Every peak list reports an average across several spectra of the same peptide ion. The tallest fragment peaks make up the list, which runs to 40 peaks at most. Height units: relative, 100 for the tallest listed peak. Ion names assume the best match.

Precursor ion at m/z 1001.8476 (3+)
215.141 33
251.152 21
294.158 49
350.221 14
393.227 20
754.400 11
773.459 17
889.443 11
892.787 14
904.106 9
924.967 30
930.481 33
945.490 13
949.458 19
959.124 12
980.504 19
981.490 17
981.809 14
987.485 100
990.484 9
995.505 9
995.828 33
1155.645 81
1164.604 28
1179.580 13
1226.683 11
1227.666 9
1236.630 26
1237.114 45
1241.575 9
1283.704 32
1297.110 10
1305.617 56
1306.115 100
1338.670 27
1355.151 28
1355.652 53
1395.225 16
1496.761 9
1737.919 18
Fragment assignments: y(11) 1155.645; y(25)^2+i 1237.114; b(2) 215.141; y(28)^3 930.481; y(13) 1283.704; b(19)^2 924.967; y(23)^2 1164.604; y(27)^2 1338.670; y(25)^2 1236.630; y(7) 773.459; y(28)^2 1395.225; y(27)^3 892.787; y(12) 1226.683; b(18)^2 889.443; y(15)^2 754.400; b(15) 1496.761
Peptide call: TIIGFGSPNKAGTHDSHGAPLGDAEIALTR (fairly high, 90%)
Calculated monoisotopic mass: 3002.5210 Da | Explained intensity: 40% | Bond coverage: 9 of 29 | Organism: Escherichia coli

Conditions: The specimen is from Escherichia coli. The technique used to fragment the peptides was HCD.